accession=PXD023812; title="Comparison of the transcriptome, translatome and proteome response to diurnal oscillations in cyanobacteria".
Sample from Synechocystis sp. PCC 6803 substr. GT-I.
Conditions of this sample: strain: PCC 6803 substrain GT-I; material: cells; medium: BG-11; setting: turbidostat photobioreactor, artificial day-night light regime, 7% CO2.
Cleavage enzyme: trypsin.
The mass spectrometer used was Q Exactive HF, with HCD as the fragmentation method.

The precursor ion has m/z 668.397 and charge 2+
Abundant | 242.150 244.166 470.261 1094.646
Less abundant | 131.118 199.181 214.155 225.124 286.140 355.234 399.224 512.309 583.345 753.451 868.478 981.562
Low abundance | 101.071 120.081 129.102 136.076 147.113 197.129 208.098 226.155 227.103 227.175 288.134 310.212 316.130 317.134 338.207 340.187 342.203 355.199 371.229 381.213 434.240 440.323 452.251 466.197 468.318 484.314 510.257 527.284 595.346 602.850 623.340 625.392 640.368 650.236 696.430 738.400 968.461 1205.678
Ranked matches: {"LQIIDGIIPEPK": "confident"}
Modifications: none; Molecular formula: C62H106N14O18; Monoisotopic mass: 1334.7810 Da; Bonds covered: 9 of 11; Taxon: Synechocystis sp.; Neutral mass: 1334.779 Da; Order not fixed by the main ion series: L1-Q2, P9-E10
Peak labels:
y1 147.113
y2 244.166
y4 470.261
y6 696.430
y8 868.478
y9 981.562
y10 1094.646
b2 242.150
b3 355.234
b4 468.318
b5 583.345
b6 640.368
b7 753.451
y1-H2O 129.102
y2-H2O 226.155
y3-H2O 355.199
y4-H2O 452.251
y11-NH3 1205.678
y11-H2O++ 602.850
b2-NH3 225.124
b3-NH3 338.207
b6-NH3 623.340
a2 214.155
a4 440.323
II-CO internal 199.181
PE internal 227.103
II internal 227.175
IDG internal 286.140
IPE internal 340.187
IID internal 342.203
IIDG internal 399.224
immonium Q 101.071